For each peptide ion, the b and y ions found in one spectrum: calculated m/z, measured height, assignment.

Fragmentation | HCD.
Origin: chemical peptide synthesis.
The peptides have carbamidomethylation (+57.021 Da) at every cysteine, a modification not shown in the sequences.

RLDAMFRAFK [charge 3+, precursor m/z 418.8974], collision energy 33
m/z 147.113 | int 20 | ann y1
m/z 270.192 | int 9 | ann b2
m/z 294.181 | int 6 | ann y2
m/z 334.698 | int 3 | ann y5^2
m/z 365.218 | int 4 | ann y3
m/z 385.219 | int 100 | ann b3
m/z 400.218 | int 4 | ann y6^2
m/z 435.736 | int 9 | ann y7^2
m/z 445.737 | int 98 | ann b7^2
m/z 456.257 | int 74 | ann b4
m/z 481.255 | int 35 | ann b8^2
m/z 493.250 | int 1 | ann y8^2
m/z 521.319 | int 10 | ann y4
m/z 554.790 | int 30 | ann b9^2
m/z 587.297 | int 26 | ann b5
m/z 668.388 | int 37 | ann y5
m/z 734.365 | int 9 | ann b6
m/z 799.428 | int 9 | ann y6
m/z 870.465 | int 3 | ann y7
m/z 961.504 | int 2 | ann b8
m/z 985.492 | int 3 | ann y8

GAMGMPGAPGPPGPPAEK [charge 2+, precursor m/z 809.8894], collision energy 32
m/z 147.113 | int 3 | ann y1
m/z 260.106 | int 4 | ann b3
m/z 276.155 | int 1 | ann y2
m/z 317.128 | int 31 | ann b4
m/z 444.245 | int 3 | ann y4
m/z 448.168 | int 7 | ann b5
m/z 473.753 | int 23 | ann y10^2
m/z 509.272 | int 5 | ann y11^2
m/z 541.298 | int 17 | ann y5
m/z 545.221 | int 2 | ann b6
m/z 586.309 | int 37 | ann y13^2
m/z 598.320 | int 6 | ann y6
m/z 651.829 | int 2 | ann y14^2
m/z 673.280 | int 7 | ann b8
m/z 695.372 | int 15 | ann y7
m/z 792.425 | int 44 | ann y8
m/z 849.446 | int 15 | ann y9
m/z 946.499 | int 100 | ann y10
m/z 1017.536 | int 7 | ann y11
m/z 1074.558 | int 9 | ann y12
m/z 1171.611 | int 79 | ann y13
m/z 1302.651 | int 1 | ann y14
m/z 1359.673 | int 2 | ann y15

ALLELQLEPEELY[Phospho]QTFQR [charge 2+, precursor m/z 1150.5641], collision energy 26
m/z 175.119 | int 3 | ann y1
m/z 185.128 | int 3 | ann b2
m/z 298.213 | int 4 | ann b3
m/z 303.178 | int 2 | ann y2
m/z 427.255 | int 15 | ann b4
m/z 450.246 | int 3 | ann y3
m/z 540.339 | int 12 | ann b5
m/z 551.294 | int 5 | ann y4
m/z 668.398 | int 20 | ann b6
m/z 679.352 | int 4 | ann y5
m/z 695.806 | int 5 | ann y10^2
m/z 781.482 | int 18 | ann b7
m/z 880.898 | int 3 | ann y13^2
m/z 910.524 | int 23 | ann b8
m/z 922.382 | int 6 | ann y6
m/z 937.440 | int 3 | ann y14^2
m/z 1035.466 | int 4 | ann y7
m/z 1164.509 | int 2 | ann y8
m/z 1293.551 | int 1 | ann y9
m/z 1390.604 | int 100 | ann y10
m/z 1519.646 | int 20 | ann y11
m/z 1632.731 | int 14 | ann y12

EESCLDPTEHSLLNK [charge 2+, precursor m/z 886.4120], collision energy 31
m/z 147.113 | int 7 | ann y1
m/z 259.092 | int 9 | ann b2
m/z 261.156 | int 26 | ann y2
m/z 346.124 | int 4 | ann b3
m/z 374.240 | int 13 | ann y3
m/z 487.324 | int 5 | ann y4
m/z 506.155 | int 6 | ann b4
m/z 519.783 | int 11 | ann y9^2
m/z 574.356 | int 12 | ann y5
m/z 577.296 | int 2 | ann y10^2
m/z 619.239 | int 2 | ann b5
m/z 711.415 | int 15 | ann y6
m/z 713.853 | int 8 | ann y12^2
m/z 734.266 | int 7 | ann b6
m/z 757.369 | int 19 | ann y13^2
m/z 821.891 | int 2 | ann y14^2
m/z 840.457 | int 6 | ann y7
m/z 941.505 | int 6 | ann y8
m/z 1038.558 | int 100 | ann y9
m/z 1153.585 | int 37 | ann y10
m/z 1198.468 | int 3 | ann b10
m/z 1266.669 | int 15 | ann y11
m/z 1285.500 | int 2 | ann b11
m/z 1398.584 | int 5 | ann b12
m/z 1426.699 | int 5 | ann y12
m/z 1511.668 | int 5 | ann b13
m/z 1513.732 | int 5 | ann y13

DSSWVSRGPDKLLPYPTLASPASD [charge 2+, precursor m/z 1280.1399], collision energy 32
m/z 203.066 | int 2 | ann b2
m/z 221.077 | int 7 | ann y2
m/z 290.098 | int 1 | ann b3
m/z 292.114 | int 5 | ann y3
m/z 389.167 | int 100 | ann y4
m/z 476.199 | int 44 | ann y5
m/z 547.236 | int 5 | ann y6
m/z 575.246 | int 5 | ann b5
m/z 660.320 | int 6 | ann y7
m/z 664.833 | int 2 | ann b12^2
m/z 721.375 | int 4 | ann b13^2
m/z 761.368 | int 1 | ann y8
m/z 769.902 | int 1 | ann b14^2
m/z 818.379 | int 16 | ann b7
m/z 842.943 | int 2 | ann y16^2
m/z 851.433 | int 5 | ann b15^2
m/z 858.420 | int 42 | ann y9
m/z 875.401 | int 6 | ann b8
m/z 899.960 | int 5 | ann b16^2
m/z 949.505 | int 1 | ann y18^2
m/z 950.484 | int 6 | ann b17^2
m/z 972.453 | int 2 | ann b9
m/z 993.021 | int 6 | ann y19^2
m/z 1007.026 | int 7 | ann b18^2
m/z 1021.484 | int 4 | ann y10
m/z 1042.555 | int 11 | ann y20^2
m/z 1086.060 | int 19 | ann b20^2
m/z 1087.480 | int 27 | ann b10
m/z 1118.536 | int 26 | ann y11
m/z 1134.587 | int 1 | ann b21^2
m/z 1135.594 | int 1 | ann y21^2
m/z 1170.105 | int 4 | ann b22^2
m/z 1213.621 | int 4 | ann b23^2
m/z 1215.575 | int 4 | ann b11
m/z 1222.626 | int 7 | ann y23^2
m/z 1231.620 | int 4 | ann y12
m/z 1328.659 | int 2 | ann b12